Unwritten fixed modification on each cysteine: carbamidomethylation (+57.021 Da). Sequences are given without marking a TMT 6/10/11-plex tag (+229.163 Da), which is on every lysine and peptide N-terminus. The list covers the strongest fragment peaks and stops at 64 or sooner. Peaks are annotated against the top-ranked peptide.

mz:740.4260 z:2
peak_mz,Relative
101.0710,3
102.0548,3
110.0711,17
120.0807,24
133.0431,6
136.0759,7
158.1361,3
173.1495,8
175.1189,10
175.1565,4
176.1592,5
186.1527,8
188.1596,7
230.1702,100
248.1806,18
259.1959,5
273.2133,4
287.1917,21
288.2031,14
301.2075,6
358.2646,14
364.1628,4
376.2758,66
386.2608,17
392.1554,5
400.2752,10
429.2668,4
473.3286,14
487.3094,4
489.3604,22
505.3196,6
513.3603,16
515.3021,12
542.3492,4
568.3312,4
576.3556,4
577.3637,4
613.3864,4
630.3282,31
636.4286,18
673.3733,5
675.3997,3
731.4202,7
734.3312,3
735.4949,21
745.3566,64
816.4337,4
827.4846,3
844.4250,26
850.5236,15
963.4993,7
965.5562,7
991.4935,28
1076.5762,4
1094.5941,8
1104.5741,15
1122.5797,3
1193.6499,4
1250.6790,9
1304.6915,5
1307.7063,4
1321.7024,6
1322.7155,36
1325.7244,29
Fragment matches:
- imm E, 102.0548
- imm F, 120.0807
- intact tag, 230.1702
- a1, 259.1959
- b1, 287.1917
- a2, 358.2646
- y1, 376.2758
- b2, 386.2608
- a3, 487.3094
- y2, 489.3604
- b3, 515.3021
- b4, 630.3282
- y3, 636.4286
- precursor-H2O++, 731.4202
- y4, 735.4949
- b5, 745.3566
- a6, 816.4337
- b6, 844.4250
- y5, 850.5236
- a7, 963.4993
- y6, 965.5562
- b7, 991.4935
- y7-H2O, 1076.5762
- y7, 1094.5941
- b8, 1104.5741
Ranked matches:
1. GVEDDVFIK, confident, 99%
Theoretical neutral mass: 1478.8386 Da; Precursor error: -0.8 ppm; Share of listed intensity explained: 64%; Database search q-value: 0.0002; Neutral mass: 1478.837 Da

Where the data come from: Sample: Canis lupus. The sample: material: serum. Proteolysis was carried out with trypsin. Data acquired on Q Exactive.